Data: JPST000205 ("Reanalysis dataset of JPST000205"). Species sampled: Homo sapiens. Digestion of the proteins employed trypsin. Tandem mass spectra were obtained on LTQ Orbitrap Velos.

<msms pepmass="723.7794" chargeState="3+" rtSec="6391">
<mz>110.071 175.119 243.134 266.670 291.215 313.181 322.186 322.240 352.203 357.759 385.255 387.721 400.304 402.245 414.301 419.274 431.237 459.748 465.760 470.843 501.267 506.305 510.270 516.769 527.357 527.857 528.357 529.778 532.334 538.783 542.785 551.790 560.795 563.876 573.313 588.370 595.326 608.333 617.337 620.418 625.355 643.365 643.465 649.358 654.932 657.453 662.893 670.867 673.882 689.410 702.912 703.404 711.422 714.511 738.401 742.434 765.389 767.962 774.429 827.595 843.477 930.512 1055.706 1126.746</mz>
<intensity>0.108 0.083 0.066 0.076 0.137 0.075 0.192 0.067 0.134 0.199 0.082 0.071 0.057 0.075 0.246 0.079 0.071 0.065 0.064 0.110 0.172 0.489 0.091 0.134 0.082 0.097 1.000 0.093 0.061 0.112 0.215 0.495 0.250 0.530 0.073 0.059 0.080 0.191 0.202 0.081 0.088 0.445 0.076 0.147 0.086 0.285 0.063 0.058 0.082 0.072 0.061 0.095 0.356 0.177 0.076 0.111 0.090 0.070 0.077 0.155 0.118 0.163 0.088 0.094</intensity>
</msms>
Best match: (itraq4)-K(itraq4)ILALLDALSTVHSQK(itraq4) (firm, 99%)
Modified residues: an iTRAQ 4-plex tag on the N-terminus, an iTRAQ 4-plex tag on K1 and an iTRAQ 4-plex tag on K16 | Formula: C90[13C]9H173N24[15N]3O26 | Precursor mass error: -4.3 ppm | Explained intensity: 51% | Backbone bonds with an ion: 13 of 15 | Species: Homo sapiens | Measured neutral mass: 2168.316 Da | Stretches of unproven order: K1-L3
Peak identities: 110.071: imm(H); 291.215: y1; 313.181: y4-H2O(2+); 322.186: y4(2+); 322.240: b3(2+); 357.759: b4(2+); 402.245: y2-NH3; 414.301: b5(2+); 419.274: y2; 465.760: y7(2+); 470.843: b6(2+); 506.305: y3; 528.357: b7(2+); 563.876: b8(2+); 620.418: b9(2+); 625.355: y4-H2O; 643.365: y4; 654.932: b10-H2O(2+); 714.511: b4; 742.434: y5; 827.595: b5; 843.477: y6; 930.512: y7; 1055.706: b7; 1126.746: b8